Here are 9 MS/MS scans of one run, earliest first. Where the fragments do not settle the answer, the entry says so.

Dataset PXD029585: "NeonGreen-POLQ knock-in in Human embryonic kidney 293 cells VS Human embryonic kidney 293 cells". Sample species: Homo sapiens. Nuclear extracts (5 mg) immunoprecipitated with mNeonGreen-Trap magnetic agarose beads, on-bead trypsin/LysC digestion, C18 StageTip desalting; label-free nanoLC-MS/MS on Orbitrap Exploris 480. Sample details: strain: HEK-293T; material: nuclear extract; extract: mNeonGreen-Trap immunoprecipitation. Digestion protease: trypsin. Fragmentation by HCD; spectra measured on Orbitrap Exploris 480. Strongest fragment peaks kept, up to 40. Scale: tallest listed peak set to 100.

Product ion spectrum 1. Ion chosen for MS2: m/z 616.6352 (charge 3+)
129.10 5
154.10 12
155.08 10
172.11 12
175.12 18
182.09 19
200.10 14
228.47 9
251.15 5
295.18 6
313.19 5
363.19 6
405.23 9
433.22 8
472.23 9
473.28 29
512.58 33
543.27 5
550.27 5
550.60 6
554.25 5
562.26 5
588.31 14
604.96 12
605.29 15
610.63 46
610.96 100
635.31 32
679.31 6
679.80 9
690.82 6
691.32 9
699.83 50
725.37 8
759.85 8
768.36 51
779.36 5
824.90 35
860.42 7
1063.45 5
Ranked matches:
* QAVDNLTSAPGNTSLCTR	60%
Precursor neutral mass: 1846.884 Da
Marked peaks: 172.11 (a_2), 175.12 (y_1), 182.09 (b_2-H2O), 200.10 (b_2), 550.27 (y_16 3+), 550.60 (y_16 3+ M+1), 562.26 (y_5-NH3), 610.63 (prec-H2O 3+), 610.96 (prec-NH3 3+), 824.90 (y_16 2+), 860.42 (y_17 2+)

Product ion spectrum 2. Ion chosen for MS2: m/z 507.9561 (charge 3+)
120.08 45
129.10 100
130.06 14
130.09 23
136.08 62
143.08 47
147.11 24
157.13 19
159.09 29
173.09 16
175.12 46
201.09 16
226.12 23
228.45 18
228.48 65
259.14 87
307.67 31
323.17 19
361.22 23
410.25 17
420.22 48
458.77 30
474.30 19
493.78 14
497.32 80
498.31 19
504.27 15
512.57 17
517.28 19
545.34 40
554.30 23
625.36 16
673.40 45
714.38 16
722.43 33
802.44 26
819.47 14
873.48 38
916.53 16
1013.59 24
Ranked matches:
* VSPPQPPPPQPPRK	90%
Backbone bonds with an ion: 6 of 13
Source protein: Isoform 5 of Splicing factor 1 (SF1, Q15637-5)
Precursor neutral mass: 1520.846 Da
Marked peaks: 129.10 (y_1-H2O), 130.09 (y_1-NH3), 147.11 (y_1), 323.17 (int(PPQ)), 410.25 (y_7 2+), 420.22 (int(PPQP)), 458.77 (y_8 2+), 497.32 (y_4), 517.28 (int(PPQPP)), 722.43 (y_6), 802.44 (y_7-NH3), 819.47 (y_7), 916.53 (y_8), 1013.59 (y_9)
Likely interfering peptide: AAAEQAISVR, 2+, precursor 508.28. Ions: 143.08 (b_2), 175.12 (y_1), 361.22 (y_3), 474.30 (y_4), 545.34 (y_5), 673.40 (y_6), 873.48 (y_8)

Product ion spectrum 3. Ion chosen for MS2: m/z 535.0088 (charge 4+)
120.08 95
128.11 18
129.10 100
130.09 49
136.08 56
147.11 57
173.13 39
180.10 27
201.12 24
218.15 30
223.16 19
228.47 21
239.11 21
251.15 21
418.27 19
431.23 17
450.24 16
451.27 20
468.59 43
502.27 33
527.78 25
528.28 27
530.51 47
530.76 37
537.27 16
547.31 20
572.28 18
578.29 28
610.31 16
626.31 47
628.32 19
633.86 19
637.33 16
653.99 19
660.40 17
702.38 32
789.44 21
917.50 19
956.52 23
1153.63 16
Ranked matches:
* QEFEDRLAASEEETRQAK	90%
Backbone bonds with an ion: 4 of 17
Source protein: Centrosomal protein of 131 kDa (CEP131, Q9UPN4)
Precursor neutral mass: 2136.006 Da
Marked peaks: 120.08 (imm. F), 129.10 (y_1-H2O), 130.09 (y_1-NH3), 147.11 (y_1), 201.12 (y_2-NH3), 218.15 (y_2), 530.51 (prec-H2O 4+), 530.76 (b_9 2+), 578.29 (y_15 3+)

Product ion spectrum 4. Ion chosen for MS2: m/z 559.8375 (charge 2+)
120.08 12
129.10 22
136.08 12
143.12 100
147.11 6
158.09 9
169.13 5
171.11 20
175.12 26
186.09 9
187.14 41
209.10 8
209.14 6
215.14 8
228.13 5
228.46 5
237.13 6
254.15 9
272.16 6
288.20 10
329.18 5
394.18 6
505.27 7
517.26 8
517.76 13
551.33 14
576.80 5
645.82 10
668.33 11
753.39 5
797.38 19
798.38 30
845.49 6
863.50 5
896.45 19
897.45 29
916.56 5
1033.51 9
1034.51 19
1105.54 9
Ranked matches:
* RVLEYLAVR	90%
Backbone bonds with an ion: 3 of 8
Source protein: Lon protease homolog 2, peroxisomal (LONP2, Q86WA8)
Precursor neutral mass: 1117.660 Da
Marked peaks: 136.08 (imm. Y), 158.09 (y_1-NH3), 175.12 (y_1), 551.33 (prec-NH3 2+), 845.49 (b_7), 863.50 (y_7)
Likely interfering peptide: GITINAAHVEYSTAAR, 3+, precursor 558.63. Ions: 171.11 (b_2), 272.16 (b_3), 505.27 (y_5), 668.33 (y_6), 797.38 (y_7), 896.45 (y_8), 1033.51 (y_9)

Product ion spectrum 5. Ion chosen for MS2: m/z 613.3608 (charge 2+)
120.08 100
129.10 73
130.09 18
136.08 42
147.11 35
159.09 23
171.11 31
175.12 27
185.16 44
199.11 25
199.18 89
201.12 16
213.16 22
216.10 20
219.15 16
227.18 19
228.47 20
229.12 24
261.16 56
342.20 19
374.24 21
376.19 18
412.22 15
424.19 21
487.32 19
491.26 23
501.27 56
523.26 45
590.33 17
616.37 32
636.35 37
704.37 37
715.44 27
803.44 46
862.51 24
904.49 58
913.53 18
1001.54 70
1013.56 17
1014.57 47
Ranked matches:
* VLTILRDEPAV	55%
Precursor neutral mass: 1224.707 Da
Marked peaks: 171.11 (y_2-H2O), 185.16 (a_2), 213.16 (b_2), 1013.56 (y_9)
Likely interfering peptide: TQHGVLSQQFVELINK, 3+, precursor 614.34. Ions: 147.11 (y_1), 261.16 (y_2), 374.24 (y_3), 424.19 (b_4), 487.32 (y_4), 523.26 (b_5), 616.37 (y_5), 636.35 (b_6), 715.44 (y_6), 862.51 (y_7)

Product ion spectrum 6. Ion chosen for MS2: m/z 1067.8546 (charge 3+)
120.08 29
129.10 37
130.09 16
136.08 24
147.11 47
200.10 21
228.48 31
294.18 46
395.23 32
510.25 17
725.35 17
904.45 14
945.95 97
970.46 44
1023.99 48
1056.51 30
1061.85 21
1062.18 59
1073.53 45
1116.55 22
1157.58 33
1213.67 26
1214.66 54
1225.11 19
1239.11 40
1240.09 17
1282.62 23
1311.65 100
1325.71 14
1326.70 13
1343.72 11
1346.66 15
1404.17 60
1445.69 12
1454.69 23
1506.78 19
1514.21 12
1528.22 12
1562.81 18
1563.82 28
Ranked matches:
* LGNPTRSEDLLDYGPFRDVPAYSQDTFK	90%
Backbone bonds with an ion: 11 of 27
Source protein: Dolichyl-diphosphooligosaccharide--protein glycosyltransferase subunit 1 (RPN1, P04843)
Precursor neutral mass: 3200.542 Da
Marked peaks: 120.08 (imm. F), 129.10 (y_1-H2O), 130.09 (y_1-NH3), 136.08 (imm. Y), 147.11 (y_1), 294.18 (y_2), 395.23 (y_3), 510.25 (y_4), 725.35 (y_6), 945.95 (y_16 2+), 970.46 (b_9), 1023.99 (b_18 2+), 1056.51 (y_9), 1061.85 (prec-H2O 3+), 1062.18 (prec-NH3 3+), 1073.53 (b_19 2+), 1116.55 (y_19 2+), 1157.58 (b_21 2+), 1239.11 (b_22 2+), 1282.62 (b_23 2+), 1311.65 (b_12), 1346.66 (b_24 2+), 1404.17 (b_25 2+), 1445.69 (b_26-H2O 2+), 1454.69 (b_26 2+), 1528.22 (b_27 2+)

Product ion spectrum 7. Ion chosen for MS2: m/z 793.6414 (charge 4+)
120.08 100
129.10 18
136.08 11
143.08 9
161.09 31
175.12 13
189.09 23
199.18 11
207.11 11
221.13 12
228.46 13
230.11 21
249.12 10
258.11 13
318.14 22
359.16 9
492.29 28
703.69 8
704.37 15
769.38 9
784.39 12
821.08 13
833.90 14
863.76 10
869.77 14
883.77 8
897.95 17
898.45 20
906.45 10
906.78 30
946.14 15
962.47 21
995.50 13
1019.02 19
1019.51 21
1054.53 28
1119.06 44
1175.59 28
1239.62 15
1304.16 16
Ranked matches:
* TSFTQEQIEALEKEFERTHYPDVFAR	99%
Backbone bonds with an ion: 15 of 25
Source protein: Paired box protein Pax-6 (PAX6, P26367)
Precursor neutral mass: 3170.536 Da
Marked peaks: 120.08 (imm. F), 136.08 (imm. Y), 161.09 (a_2), 175.12 (y_1), 189.09 (b_2), 221.13 (int(FT-CO)), 230.11 (int(TQ)), 249.12 (int(FT)), 258.11 (int(QE)), 318.14 (b_3-H2O), 492.29 (y_4), 704.37 (y_6), 769.38 (y_12 2+), 833.90 (y_13 2+), 869.77 (y_21 3+), 897.95 (y_14 2+), 898.45 (y_14 2+ M+1), 946.14 (y_23 3+), 962.47 (y_15 2+), 1019.02 (y_16 2+), 1054.53 (y_17 2+), 1119.06 (y_18 2+), 1175.59 (y_19 2+), 1239.62 (y_20 2+), 1304.16 (y_21 2+)

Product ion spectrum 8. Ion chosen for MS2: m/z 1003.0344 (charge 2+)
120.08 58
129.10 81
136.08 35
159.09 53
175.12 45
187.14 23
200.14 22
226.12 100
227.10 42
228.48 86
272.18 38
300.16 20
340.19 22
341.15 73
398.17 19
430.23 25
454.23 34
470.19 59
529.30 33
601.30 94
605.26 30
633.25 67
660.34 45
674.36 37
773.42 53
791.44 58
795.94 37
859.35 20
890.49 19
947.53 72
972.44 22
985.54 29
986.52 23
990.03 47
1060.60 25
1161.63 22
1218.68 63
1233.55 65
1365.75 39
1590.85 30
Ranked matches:
* WLDPGAFGTLGVGAGFALGAK	90%
Backbone bonds with an ion: 6 of 20
Source protein: 2-hydroxyacyl-CoA lyase 2 (ILVBL, A1L0T0)
Precursor neutral mass: 2004.054 Da
Marked peaks: 120.08 (imm. F), 129.10 (y_1-H2O), 159.09 (imm. W), 200.14 (y_2-H2O), 226.12 (int(PGA)), 272.18 (a_2), 341.15 (int(DPGA)), 791.44 (y_9), 795.94 (y_18 2+), 947.53 (y_11), 1060.60 (y_12), 1218.68 (y_14), 1365.75 (y_15), 1590.85 (y_18)

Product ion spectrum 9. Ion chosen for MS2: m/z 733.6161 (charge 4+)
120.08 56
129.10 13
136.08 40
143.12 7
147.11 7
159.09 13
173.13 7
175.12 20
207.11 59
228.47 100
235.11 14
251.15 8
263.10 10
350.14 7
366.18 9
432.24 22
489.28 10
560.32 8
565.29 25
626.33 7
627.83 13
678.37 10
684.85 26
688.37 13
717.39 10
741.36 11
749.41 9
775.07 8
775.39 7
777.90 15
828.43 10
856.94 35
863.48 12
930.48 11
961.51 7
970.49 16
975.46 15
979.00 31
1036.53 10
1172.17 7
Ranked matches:
* SFDFIHLDPFGTSVNYLDSAFRNIR	99%
Backbone bonds with an ion: 12 of 24
Source protein: tRNA (guanine(27)-N(2))-dimethyltransferase (TRMT1L, Q7Z2T5)
Precursor neutral mass: 2930.435 Da
Marked peaks: 120.08 (imm. F), 136.08 (imm. Y), 175.12 (y_1), 207.11 (a_2), 235.11 (b_2), 251.15 (int(IH)), 263.10 (int(FD)), 350.14 (b_3), 366.18 (int(HLD)), 432.24 (y_7 2+), 627.83 (y_10 2+), 684.85 (y_11 2+), 777.90 (y_13 2+), 828.43 (y_14 2+), 856.94 (y_15 2+), 863.48 (y_7), 930.48 (y_16 2+), 970.49 (y_17-NH3 2+), 975.46 (b_8), 979.00 (y_17 2+), 1036.53 (y_18 2+)